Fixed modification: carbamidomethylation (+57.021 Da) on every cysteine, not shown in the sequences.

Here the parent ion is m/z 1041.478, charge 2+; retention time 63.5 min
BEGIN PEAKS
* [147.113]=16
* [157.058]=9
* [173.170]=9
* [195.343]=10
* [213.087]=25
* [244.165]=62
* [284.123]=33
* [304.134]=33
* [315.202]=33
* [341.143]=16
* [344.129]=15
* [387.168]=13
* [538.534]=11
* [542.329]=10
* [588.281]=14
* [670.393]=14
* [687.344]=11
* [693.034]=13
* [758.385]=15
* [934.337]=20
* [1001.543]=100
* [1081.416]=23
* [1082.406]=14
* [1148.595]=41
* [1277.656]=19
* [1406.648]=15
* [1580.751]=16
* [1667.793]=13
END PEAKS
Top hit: APDMSSSEEFPSFGAQVAPK
Probability correct: 99%
Not ruled out: none
Chemical formula: C91H136N22O32S; Calculated mass: 2080.9412 Da; Explained intensity: 73%; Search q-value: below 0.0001; Protein match: Vigilin (HDLBP, A0A3Q1NND0); Location: 1241-1260; Residues whose order the peaks leave open: A1-D3, S6-E8, P11-F13, G14-A15, Q16-V17
Fragment assignments:
BEGIN PEAKS
* [147.113]=16 <y(1)>
* [157.058]=9 <unassigned>
* [173.170]=9 <unassigned>
* [195.343]=10 <unassigned>
* [213.087]=25 <int. PD>
* [244.165]=62 <y(2)>
* [284.123]=33 <b(3)>
* [304.134]=33 <unassigned>
* [315.202]=33 <y(3)>
* [341.143]=16 <unassigned>
* [344.129]=15 <int. PDM>
* [387.168]=13 <unassigned>
* [538.534]=11 <unassigned>
* [542.329]=10 <y(5)>
* [588.281]=14 <int. PSFGAQ>
* [670.393]=14 <y(7)>
* [687.344]=11 <unassigned>
* [693.034]=13 <unassigned>
* [758.385]=15 <unassigned>
* [934.337]=20 <b(9)>
* [1001.543]=100 <y(10)>
* [1081.416]=23 <b(10)>
* [1082.406]=14 <unassigned>
* [1148.595]=41 <y(11)>
* [1277.656]=19 <y(12)>
* [1406.648]=15 <unassigned>
* [1580.751]=16 <y(15)>
* [1667.793]=13 <y(16)>
END PEAKS

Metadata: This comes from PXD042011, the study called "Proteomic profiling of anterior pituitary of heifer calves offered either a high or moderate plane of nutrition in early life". The sample is from Bos taurus. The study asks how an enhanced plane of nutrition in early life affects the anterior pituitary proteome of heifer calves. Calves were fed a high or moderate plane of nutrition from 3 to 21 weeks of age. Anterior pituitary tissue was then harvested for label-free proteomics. Experimental condition: material: anterior pituitary; time: 21 weeks of age. enzyme=trypsin. The fragmentation method was HCD, and the measurements were made on Q Exactive HF.